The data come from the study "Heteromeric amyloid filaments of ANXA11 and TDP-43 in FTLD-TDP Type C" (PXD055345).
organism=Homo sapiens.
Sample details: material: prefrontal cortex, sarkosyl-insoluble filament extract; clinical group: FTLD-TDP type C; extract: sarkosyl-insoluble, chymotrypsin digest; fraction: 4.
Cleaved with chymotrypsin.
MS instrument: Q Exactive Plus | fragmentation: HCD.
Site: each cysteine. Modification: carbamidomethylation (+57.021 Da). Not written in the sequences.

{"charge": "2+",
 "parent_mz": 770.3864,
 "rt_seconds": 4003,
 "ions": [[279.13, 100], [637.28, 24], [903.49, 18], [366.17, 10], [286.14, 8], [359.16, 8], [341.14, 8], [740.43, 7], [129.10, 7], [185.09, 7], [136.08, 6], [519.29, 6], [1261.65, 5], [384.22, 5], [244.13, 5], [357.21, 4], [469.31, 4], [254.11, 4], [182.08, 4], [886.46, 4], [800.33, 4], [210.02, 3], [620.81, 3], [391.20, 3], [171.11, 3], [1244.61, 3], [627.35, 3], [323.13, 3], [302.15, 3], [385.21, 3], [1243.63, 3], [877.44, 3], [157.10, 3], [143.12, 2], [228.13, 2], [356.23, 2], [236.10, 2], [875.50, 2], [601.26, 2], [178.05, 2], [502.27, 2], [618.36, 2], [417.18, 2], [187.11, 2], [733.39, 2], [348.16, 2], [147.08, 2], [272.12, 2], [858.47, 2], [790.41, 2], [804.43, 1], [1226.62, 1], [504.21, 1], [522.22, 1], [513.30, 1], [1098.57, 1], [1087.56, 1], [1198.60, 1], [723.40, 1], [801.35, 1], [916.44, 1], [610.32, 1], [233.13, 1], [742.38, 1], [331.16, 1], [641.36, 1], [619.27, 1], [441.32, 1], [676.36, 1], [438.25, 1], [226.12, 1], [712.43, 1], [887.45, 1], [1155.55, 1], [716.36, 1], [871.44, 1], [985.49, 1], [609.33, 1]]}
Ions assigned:
y2+	279.13
y6+	637.28
b8+	903.49
y3+	366.17
b3+	286.14
internal PSSS	359.16
b7+	740.43
internal PS	185.09
immonium Y	136.08
internal KNLY	519.29
b12+	1261.65
a4+	357.21
internal PSS-H2O	254.11
y1+	182.08
b8-NH3+	886.46
internal NLY	391.20
b2+	171.11
b12-NH3+	1244.61
b6+	627.35
b4+	385.21
b12-H2O+	1243.63
internal PS-CO	157.10
a2+	143.12
internal NL	228.13
internal KNL	356.23
a8+	875.50
y3-H2O+	348.16
internal PSS	272.12
y5-H2O+	522.22
b5+	513.30
b10+	1087.56
b7-NH3+	723.40
b6-NH3+	610.32
y6-H2O+	619.27
b6-H2O+	609.33
First choice: VADVKNLYPSSSPY [99%]
Monoisotopic mass: 1538.7617 Da; Matched intensity: 74%; Backbone bonds with an ion: 11 of 13; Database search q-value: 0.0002; From protein: Protein SGT1 homolog (SUGT1, Q9Y2Z0); Residues: 270-283; Measured neutral mass: 1538.758 Da; Order not shown by the fragments: V1-A2, P9-S10